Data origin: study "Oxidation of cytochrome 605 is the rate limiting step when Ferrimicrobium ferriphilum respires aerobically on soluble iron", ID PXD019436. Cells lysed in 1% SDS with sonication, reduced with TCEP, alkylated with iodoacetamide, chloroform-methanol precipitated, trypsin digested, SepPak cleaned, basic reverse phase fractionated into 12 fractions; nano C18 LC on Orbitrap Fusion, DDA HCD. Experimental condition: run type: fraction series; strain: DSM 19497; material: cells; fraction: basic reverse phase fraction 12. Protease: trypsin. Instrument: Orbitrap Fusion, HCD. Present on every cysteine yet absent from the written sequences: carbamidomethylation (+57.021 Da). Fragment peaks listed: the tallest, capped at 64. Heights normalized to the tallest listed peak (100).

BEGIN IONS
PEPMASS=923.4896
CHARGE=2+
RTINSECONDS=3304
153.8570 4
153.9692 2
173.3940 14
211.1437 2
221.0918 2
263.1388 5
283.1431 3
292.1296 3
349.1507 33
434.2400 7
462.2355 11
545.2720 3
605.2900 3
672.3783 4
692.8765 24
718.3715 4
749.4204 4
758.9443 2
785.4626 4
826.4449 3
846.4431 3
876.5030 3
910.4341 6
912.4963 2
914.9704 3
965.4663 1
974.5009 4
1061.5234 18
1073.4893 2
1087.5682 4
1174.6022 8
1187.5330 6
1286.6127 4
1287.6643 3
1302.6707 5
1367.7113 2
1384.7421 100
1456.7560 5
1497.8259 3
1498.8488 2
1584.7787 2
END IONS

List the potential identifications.
YGQIPLLSQQIEEATR
Estimated probability: 0.99

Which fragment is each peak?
[(211.1437, "internal IP"), (221.0918, "b2"), (349.1507, "b3"), (434.2400, "a4"), (462.2355, "b4"), (605.2900, "y5"), (672.3783, "b6"), (692.8765, "y12++"), (718.3715, "y6"), (749.4204, "y13++"), (785.4626, "b7"), (846.4431, "y7"), (914.9704, "p-NH3++"), (974.5009, "y8"), (1061.5234, "y9"), (1174.6022, "y10"), (1367.7113, "y12-NH3"), (1384.7421, "y12"), (1497.8259, "y13")]

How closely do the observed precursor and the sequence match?
The theoretical m/z is 923.4889, which gives an error of +0.8 ppm.

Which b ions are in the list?
b2, b3, b4, b6 and b7.